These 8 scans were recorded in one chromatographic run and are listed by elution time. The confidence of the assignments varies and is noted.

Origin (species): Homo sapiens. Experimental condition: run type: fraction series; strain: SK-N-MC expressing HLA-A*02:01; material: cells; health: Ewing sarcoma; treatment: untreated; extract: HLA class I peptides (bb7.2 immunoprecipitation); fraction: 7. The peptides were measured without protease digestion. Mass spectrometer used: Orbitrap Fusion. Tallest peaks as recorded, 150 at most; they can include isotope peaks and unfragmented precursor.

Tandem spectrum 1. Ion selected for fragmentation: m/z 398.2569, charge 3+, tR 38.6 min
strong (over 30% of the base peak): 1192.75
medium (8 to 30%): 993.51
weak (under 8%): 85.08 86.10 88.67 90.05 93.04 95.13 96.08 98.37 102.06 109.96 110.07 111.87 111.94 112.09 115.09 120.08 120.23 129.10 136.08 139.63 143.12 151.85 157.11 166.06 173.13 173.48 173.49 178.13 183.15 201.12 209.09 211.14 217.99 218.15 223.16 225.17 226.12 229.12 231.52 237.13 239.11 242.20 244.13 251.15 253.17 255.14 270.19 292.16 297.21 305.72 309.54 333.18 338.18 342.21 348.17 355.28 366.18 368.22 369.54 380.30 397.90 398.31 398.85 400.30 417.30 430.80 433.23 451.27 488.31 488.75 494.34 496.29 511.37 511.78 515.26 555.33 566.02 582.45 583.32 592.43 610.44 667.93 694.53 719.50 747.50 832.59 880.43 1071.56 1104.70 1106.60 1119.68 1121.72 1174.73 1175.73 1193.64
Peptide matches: {"RLIKVHLDKA": 0.90}
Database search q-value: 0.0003
Species: Homo sapiens
Identified fragments: 86.10 = immonium L/I, 90.05 = y1, 110.07 = immonium H, 112.09 = immonium R-NH3, 201.12 = y2-NH3, 218.15 = y2, 242.20 = a2, 253.17 = b2-NH3, 270.19 = b2, 292.16 = y5++, 297.21 = b5-NH3++, 305.72 = b5++, 333.18 = y3, 355.28 = a3, 430.80 = b7++, 488.31 = b8++, 494.34 = b4-NH3, 511.37 = b4, 582.45 = a5, 583.32 = y5, 592.43 = b5-H2O, 610.44 = b5, 719.50 = a6, 747.50 = b6, 1192.75 = p

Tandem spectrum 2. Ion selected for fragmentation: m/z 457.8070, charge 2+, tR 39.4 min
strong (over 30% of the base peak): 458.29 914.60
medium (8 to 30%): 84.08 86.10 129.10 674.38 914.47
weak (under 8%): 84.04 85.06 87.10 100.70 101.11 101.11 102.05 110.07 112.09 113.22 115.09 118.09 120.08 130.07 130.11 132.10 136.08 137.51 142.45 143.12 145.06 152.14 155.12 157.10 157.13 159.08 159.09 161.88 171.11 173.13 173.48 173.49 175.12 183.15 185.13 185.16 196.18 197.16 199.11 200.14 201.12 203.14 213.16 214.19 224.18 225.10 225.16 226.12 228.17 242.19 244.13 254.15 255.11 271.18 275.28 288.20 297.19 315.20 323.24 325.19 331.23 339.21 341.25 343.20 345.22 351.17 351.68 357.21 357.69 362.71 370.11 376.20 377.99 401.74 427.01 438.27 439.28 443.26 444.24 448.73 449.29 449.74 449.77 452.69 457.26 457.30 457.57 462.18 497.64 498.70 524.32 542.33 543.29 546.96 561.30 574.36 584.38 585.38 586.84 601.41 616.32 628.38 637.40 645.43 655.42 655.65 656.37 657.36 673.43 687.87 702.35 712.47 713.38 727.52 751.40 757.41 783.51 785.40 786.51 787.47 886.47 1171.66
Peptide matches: {"KLVGSVKAL": 0.90}
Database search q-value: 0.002
Species: Homo sapiens
Identified fragments: 84.08 = immonium K-NH3, 86.10 = immonium L/I, 87.10 = immonium L/I isotope, 101.11 = a1, 132.10 = y1, 185.13 = y2-H2O, 203.14 = y2, 214.19 = a2, 224.18 = b2-H2O, 225.16 = b2-NH3, 242.19 = b2, 323.24 = b3-H2O, 331.23 = y3, 341.25 = b3, 449.29 = p-NH3++, 574.36 = y6, 584.38 = b6, 585.38 = b6 isotope, 655.42 = y7-H2O, 673.43 = y7, 712.47 = b7, 783.51 = b8, 786.51 = y8, 914.60 = p

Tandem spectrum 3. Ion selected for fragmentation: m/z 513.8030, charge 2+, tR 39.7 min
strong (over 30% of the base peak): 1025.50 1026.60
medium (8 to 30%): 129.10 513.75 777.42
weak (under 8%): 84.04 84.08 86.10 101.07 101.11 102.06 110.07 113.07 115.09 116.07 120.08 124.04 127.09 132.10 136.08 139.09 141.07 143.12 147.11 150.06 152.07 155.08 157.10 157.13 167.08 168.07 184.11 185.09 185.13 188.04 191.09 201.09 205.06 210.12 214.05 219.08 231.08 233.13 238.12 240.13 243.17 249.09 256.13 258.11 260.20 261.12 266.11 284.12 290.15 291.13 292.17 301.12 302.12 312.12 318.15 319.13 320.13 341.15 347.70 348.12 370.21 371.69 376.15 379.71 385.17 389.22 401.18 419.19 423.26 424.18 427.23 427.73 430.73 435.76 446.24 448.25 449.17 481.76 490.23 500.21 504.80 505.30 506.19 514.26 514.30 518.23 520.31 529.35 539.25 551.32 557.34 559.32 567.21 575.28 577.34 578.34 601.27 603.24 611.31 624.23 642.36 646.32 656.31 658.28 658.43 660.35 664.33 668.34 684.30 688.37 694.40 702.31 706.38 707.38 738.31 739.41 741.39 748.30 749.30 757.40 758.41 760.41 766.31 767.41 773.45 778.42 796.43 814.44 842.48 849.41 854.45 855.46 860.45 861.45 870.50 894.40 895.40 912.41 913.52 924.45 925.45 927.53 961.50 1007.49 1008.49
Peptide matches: {"VGPDRLEKL": 0.85}
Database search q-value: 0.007
Species: Homo sapiens
Identified fragments: 84.04 = immonium E-H2O, 84.08 = immonium K-NH3, 86.10 = immonium L/I, 101.11 = immonium K, 102.06 = immonium E, 129.10 = a2, 132.10 = y1, 139.09 = b2-H2O, 157.10 = b2, 243.17 = y2-NH3, 260.20 = y2, 435.76 = y7++, 448.25 = b8++, 504.80 = p-H2O++, 505.30 = p-NH3++, 658.43 = y5, 739.41 = a7, 767.41 = b7, 773.45 = y6, 870.50 = y7, 927.53 = y8, 1026.60 = p
Looks chimeric with: TM(ox)AEGPYKI, 2+, precursor 513.25. Ions: 249.09 = b2, 320.13 = b3, 423.26 = y3, 449.17 = b4, 506.19 = b5, 520.31 = y4, 577.34 = y5, 603.24 = b6, 706.38 = y6, 766.31 = b7, 777.42 = y7, 894.40 = b8, 924.45 = y8

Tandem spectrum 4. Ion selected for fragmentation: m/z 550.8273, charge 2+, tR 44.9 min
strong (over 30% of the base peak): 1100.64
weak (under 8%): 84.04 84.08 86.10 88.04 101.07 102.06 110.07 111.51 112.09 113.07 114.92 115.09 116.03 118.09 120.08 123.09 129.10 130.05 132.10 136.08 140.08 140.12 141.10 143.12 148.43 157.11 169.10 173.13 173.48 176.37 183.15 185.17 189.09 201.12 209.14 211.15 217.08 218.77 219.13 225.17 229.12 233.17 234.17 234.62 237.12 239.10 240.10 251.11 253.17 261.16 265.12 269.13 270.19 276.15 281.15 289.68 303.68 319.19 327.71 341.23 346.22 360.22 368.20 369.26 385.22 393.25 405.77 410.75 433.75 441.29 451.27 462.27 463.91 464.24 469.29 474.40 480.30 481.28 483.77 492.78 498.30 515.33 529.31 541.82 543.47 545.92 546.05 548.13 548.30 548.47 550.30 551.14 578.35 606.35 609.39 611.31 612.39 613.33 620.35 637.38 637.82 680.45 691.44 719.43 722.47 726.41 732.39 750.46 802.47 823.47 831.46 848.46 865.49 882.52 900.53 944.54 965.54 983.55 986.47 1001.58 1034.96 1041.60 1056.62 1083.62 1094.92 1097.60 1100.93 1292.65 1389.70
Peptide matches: {"RLVERIDTV": 0.60}
Identified fragments: 84.04 = immonium E-H2O, 86.10 = immonium L/I, 88.04 = immonium D, 102.06 = immonium E, 112.09 = immonium R-NH3, 118.09 = y1, 201.12 = y2-H2O, 219.13 = y2, 253.17 = b2-NH3, 270.19 = b2, 319.19 = b5-NH3++, 327.71 = b5++, 369.26 = b3, 480.30 = b4-H2O, 481.28 = b4-NH3, 483.77 = b8-NH3++, 498.30 = b4, 541.82 = p-H2O++, 637.38 = b5-NH3, 732.39 = y6, 750.46 = b6-NH3, 831.46 = y7, 865.49 = b7-NH3, 882.52 = b7, 944.54 = y8, 965.54 = b8-H2O, 983.55 = b8, 1100.64 = p

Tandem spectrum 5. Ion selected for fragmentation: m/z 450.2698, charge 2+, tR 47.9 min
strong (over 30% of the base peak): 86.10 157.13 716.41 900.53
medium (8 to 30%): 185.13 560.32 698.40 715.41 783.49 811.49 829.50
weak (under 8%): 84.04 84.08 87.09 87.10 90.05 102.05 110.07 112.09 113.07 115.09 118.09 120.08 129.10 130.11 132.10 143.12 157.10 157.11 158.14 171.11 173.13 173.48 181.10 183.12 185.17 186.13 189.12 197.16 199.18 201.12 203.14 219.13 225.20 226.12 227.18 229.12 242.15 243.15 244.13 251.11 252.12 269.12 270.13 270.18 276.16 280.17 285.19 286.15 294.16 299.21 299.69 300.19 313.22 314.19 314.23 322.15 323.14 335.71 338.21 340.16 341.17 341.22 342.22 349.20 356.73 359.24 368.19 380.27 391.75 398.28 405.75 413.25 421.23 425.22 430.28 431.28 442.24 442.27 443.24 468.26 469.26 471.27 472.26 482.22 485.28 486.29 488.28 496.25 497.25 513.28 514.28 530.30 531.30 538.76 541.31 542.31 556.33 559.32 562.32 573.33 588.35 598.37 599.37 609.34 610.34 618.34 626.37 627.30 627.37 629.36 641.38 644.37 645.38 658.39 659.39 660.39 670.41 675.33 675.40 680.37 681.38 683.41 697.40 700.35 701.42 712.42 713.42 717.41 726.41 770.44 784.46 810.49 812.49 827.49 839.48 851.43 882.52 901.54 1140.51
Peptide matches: {"ALGVERALA": 0.99}
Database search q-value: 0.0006
Species: Homo sapiens
Identified fragments: 84.04 = immonium E-H2O, 86.10 = immonium L/I, 87.10 = immonium L/I isotope, 90.05 = y1, 102.05 = immonium E, 112.09 = immonium R-NH3, 157.13 = a2, 158.14 = a2 isotope, 185.13 = b2, 186.13 = b2 isotope, 203.14 = y2, 242.15 = b3, 243.15 = b3 isotope, 270.18 = int. LGV, 280.17 = y5++, 313.22 = a4, 314.23 = a4 isotope, 341.22 = b4, 342.22 = b4 isotope, 349.20 = b7++, 405.75 = b8++, 413.25 = y4-NH3, 430.28 = y4, 442.24 = int. GVER, 541.31 = y5-H2O, 542.31 = y5-H2O isotope, 559.32 = y5, 598.37 = a6, 609.34 = b6-NH3, 626.37 = b6, 658.39 = y6, 680.37 = b7-NH3, 697.40 = b7, 715.41 = y7, 810.49 = b8

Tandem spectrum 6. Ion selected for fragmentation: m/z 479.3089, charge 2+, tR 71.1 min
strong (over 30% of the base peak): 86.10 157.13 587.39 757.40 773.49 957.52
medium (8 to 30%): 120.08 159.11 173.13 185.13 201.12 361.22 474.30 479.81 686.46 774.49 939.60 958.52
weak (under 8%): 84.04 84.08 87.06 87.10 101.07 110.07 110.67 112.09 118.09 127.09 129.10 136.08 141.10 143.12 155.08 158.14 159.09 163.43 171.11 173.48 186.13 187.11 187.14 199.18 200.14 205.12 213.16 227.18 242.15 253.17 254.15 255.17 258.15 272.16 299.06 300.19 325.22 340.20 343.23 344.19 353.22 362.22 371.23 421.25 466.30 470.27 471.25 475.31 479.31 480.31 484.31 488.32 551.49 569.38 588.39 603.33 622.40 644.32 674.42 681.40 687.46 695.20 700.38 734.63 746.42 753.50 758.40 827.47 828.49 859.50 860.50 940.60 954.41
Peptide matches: {"ALSVILRSV": 0.99}
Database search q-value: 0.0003
Identified fragments: 86.10 = immonium L/I, 87.10 = immonium L/I isotope, 112.09 = immonium R-NH3, 118.09 = y1, 157.13 = a2, 158.14 = a2 isotope, 173.13 = int. LS-CO, 185.13 = b2, 186.13 = b2 isotope, 187.11 = y2-H2O, 199.18 = int. IL-CO, 201.12 = int. LS, 205.12 = y2, 213.16 = int. VI, 227.18 = int. IL, 254.15 = b3-H2O, 272.16 = b3, 300.19 = int. LSV, 343.23 = a4, 344.19 = y3-NH3, 353.22 = b4-H2O, 361.22 = y3, 362.22 = y3 isotope, 371.23 = b4, 466.30 = b5-H2O, 474.30 = y4, 475.31 = y4 isotope, 479.31 = p++, 484.31 = b5, 569.38 = y5-H2O, 587.39 = y5, 588.39 = y5 isotope, 686.46 = y6, 687.46 = y6 isotope, 753.50 = b7, 773.49 = y7, 774.49 = y7 isotope

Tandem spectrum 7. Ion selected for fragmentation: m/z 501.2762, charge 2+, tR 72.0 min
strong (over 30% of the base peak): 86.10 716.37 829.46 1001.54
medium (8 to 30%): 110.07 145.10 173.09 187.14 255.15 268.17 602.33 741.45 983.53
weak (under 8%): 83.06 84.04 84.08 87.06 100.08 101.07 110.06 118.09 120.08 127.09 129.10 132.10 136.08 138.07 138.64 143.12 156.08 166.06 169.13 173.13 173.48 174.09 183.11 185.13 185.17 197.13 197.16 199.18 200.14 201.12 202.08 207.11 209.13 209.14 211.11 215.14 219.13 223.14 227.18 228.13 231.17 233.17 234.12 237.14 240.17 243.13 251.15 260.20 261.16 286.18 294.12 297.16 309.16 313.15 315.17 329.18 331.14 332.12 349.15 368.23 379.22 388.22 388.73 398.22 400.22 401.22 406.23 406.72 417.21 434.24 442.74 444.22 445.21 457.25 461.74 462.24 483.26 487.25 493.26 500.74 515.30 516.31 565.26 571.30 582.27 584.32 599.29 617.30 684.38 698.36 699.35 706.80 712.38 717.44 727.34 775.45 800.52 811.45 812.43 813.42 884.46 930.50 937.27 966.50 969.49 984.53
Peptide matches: {"ATLNSFIHV": 0.99}
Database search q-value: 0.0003
Species: Homo sapiens
Identified fragments: 86.10 = immonium L/I, 87.06 = immonium N, 100.08 = y1-H2O, 110.07 = immonium H, 118.09 = y1, 120.08 = immonium F, 145.10 = a2, 173.09 = b2, 174.09 = int. NS-CO, 187.14 = int. TL-CO, 197.13 = int. TL-H2O, 200.14 = int. LN-CO, 202.08 = int. NS, 215.14 = int. TL, 228.13 = int. LN, 233.17 = int. FI-CO, 237.14 = y2-H2O, 251.15 = int. IH, 255.15 = y2, 261.16 = int. FI, 268.17 = b3-H2O, 286.18 = b3, 297.16 = int. LNS-H2O, 315.17 = int. LNS, 329.18 = int. TLN, 331.14 = int. NSF-H2O, 349.15 = int. NSF, 368.23 = y3, 398.22 = int. FIH, 400.22 = b4, 406.23 = y7-H2O++, 406.72 = y7-NH3++, 442.74 = b8++, 462.24 = int. LNSF, 487.25 = b5, 515.30 = y4, 584.32 = y5-H2O, 602.33 = y5, 617.30 = b6-NH3, 698.36 = y6-H2O, 699.35 = y6-NH3, 716.37 = y6, 811.45 = y7-H2O, 812.43 = y7-NH3, 829.46 = y7, 884.46 = b8, 930.50 = y8, 1001.54 = p

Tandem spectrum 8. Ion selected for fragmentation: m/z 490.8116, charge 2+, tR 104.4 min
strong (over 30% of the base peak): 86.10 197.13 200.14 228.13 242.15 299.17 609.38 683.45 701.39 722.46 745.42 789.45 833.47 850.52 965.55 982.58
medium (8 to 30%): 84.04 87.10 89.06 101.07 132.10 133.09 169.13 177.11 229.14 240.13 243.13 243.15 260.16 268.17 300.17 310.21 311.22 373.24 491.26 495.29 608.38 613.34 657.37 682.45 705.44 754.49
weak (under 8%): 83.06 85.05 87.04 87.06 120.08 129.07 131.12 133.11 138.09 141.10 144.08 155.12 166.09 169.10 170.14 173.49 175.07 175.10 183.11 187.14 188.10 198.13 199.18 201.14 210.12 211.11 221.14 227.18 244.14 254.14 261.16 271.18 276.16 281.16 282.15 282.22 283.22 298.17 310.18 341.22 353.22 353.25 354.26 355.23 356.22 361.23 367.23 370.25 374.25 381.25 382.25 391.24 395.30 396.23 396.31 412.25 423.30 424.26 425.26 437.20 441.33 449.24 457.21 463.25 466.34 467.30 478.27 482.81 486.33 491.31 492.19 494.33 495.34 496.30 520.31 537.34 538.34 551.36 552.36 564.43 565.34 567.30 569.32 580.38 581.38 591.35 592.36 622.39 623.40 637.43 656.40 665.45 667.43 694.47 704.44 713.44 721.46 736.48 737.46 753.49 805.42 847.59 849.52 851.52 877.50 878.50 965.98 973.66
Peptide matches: {"NLAPVILQL": 0.99}
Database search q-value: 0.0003
Species: Homo sapiens
Identified fragments: 84.04 = immonium Q-NH3, 85.05 = immonium Q-NH3 isotope, 86.10 = immonium L/I, 87.06 = a1, 87.10 = immonium L/I isotope, 101.07 = immonium Q, 132.10 = y1, 133.11 = y1 isotope, 200.14 = a2, 201.14 = a2 isotope, 211.11 = b2-NH3, 228.13 = b2, 229.14 = b2 isotope, 242.15 = y2-H2O, 243.13 = y2-NH3, 243.15 = y2-H2O isotope, 244.14 = y2-NH3 isotope, 260.16 = y2, 261.16 = y2 isotope, 268.17 = int. APV, 271.18 = a3, 281.16 = b3-H2O, 282.15 = b3-NH3, 299.17 = b3, 300.17 = b3 isotope, 310.21 = int. PVI, 311.22 = int. PVI isotope, 355.23 = y3-H2O, 356.22 = y3-NH3, 373.24 = y3, 374.25 = y3 isotope, 381.25 = int. LAPV, 382.25 = int. LAPV isotope, 396.23 = b4, 423.30 = int. PVIL, 467.30 = a5, 478.27 = b5-NH3, 486.33 = y4, 495.29 = b5, 551.36 = int. PVILQ, 580.38 = a6, 591.35 = b6-NH3, 592.36 = b6-NH3 isotope, 608.38 = b6, 682.45 = y6, 704.44 = b7-NH3, 721.46 = b7, 753.49 = y7, 849.52 = b8